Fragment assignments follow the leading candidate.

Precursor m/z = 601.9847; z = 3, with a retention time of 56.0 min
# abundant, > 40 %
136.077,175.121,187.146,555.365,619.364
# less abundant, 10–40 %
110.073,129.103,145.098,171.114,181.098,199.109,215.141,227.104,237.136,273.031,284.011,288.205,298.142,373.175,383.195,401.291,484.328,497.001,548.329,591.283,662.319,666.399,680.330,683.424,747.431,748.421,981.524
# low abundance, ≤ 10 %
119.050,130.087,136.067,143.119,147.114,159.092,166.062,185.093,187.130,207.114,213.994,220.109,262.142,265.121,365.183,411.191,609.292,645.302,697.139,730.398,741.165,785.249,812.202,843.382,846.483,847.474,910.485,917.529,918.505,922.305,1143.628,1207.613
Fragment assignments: 175.12 is y1+ +R | 288.21 is y2+ +L | 401.29 is y3+ +L | 548.33 is y4+ +M[+15.9949] | 619.36 is y5+ +A | 747.43 is y6+ +Q | 910.49 is y7+ +Y | 981.52 is y8+ +A | 1207.61 is y10+ +PE | 215.14 is b2+ +TL | 484.33 is y4-CH4SO+ | 555.37 is y5-CH4SO+ | 683.42 is y6-CH4SO+ | 730.40 is y6-NH3+ | 846.48 is y7-CH4SO+ | 917.53 is y8-CH4SO+ | 1143.63 is y10-CH4SO+ | 187.15 is a2+ | 171.11 is internal-PT-CO | 181.10 is internal-PT-H2O | 185.09 is internal-PS | 199.11 is internal-PT | 227.10 is internal-PE | 298.14 is internal-PEA | 383.20 is internal-PTPS | 411.19 is internal-PSPE | 609.29 is internal-PTPSPE | 136.08 is imm. Y
Proposed peptides: {"TLPTPSPEAYQAM[+15.9949]LLR": "high, 99%"}
Mass error: +4.8 ppm
Share of listed intensity explained: 65%
Cleavages seen: 10 of 15
Observed mass: 1802.932 Da
Order not shown by the fragments: T1-L2, P3-S6, P7-E8

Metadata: Species sampled: Homo sapiens. The peptides come from proteins digested with trypsin. Method used for fragmentation: HCD.